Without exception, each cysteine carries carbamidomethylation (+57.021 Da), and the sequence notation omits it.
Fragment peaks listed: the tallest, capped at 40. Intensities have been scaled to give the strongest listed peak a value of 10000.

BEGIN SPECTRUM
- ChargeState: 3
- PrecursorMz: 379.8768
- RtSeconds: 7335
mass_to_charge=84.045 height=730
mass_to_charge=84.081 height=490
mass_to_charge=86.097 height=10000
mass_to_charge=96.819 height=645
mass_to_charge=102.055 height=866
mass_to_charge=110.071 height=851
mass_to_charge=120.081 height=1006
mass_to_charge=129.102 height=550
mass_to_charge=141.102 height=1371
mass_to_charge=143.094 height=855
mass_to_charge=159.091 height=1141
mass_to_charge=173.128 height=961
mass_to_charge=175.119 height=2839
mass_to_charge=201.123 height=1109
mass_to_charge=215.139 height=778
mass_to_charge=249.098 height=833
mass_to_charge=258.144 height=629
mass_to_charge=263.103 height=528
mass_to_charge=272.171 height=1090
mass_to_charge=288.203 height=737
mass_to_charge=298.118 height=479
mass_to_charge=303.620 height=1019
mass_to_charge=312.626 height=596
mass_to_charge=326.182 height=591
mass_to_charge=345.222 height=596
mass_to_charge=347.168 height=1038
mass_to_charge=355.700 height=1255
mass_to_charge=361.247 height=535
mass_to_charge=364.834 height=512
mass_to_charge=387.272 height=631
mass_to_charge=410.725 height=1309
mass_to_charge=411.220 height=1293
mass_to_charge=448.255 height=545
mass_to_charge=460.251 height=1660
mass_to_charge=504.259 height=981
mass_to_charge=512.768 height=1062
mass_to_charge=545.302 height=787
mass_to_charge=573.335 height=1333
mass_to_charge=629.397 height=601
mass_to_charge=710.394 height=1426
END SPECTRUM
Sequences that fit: {"LWQHLLGDR": "confident"}
Formula: C52H80N16O13; Theoretical neutral mass: 1136.6091 Da; Intensity explained: 58%; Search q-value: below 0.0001; Residues the ladder does not order: W2-Q3, G7-D8
Fragment assignments: 84.045 (Q-17 immonium), 86.097 (L/I immonium), 110.071 (H immonium), 159.091 (W immonium), 175.119 (y1), 347.168 (y3), 355.700 (y6^2), 410.725 (y7-18^2), 411.220 (y7-17^2), 460.251 (y4), 504.259 (y8-17^2), 512.768 (y8^2), 573.335 (y5), 710.394 (y6)

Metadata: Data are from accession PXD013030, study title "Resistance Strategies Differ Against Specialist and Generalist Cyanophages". The sample: organism: Synechococcus; treatment: cyanophage infection. The proteins were cleaved with trypsin. The peptide ions were fragmented by HCD; the mass spectrometer was Q Exactive.